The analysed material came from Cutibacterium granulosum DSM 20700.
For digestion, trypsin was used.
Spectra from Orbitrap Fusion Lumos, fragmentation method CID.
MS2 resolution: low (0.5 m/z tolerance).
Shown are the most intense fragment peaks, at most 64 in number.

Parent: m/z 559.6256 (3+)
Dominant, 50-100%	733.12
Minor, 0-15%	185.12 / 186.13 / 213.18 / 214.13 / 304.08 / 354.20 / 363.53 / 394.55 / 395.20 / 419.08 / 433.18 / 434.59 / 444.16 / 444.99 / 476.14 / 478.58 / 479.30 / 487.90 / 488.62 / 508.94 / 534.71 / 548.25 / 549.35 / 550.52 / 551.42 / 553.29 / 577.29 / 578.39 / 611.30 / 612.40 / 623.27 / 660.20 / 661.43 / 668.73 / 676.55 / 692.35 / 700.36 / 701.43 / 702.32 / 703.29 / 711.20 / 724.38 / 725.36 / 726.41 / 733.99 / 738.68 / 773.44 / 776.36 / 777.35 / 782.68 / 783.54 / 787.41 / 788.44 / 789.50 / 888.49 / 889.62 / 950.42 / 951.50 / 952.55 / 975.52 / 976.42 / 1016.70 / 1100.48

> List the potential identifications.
{"IVLNHPVQDLDEER": "98%"}

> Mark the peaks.
733.12 y12 2+
185.12 a2
213.18 b2
548.25 y4
782.68 y13 2+
676.55 y11 2+
776.36 y6
433.18 y3
304.08 y2
508.94 b9 2+
549.35 y4 13C
777.35 y6 13C
1100.48 y9

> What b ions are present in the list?
b2 and b9.

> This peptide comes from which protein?
dihydrouracil dehydrogenase (NAD(+)) (H641_03827, U1GK06), residues 208 to 221; the same sequence is also encoded elsewhere (other genes: 1).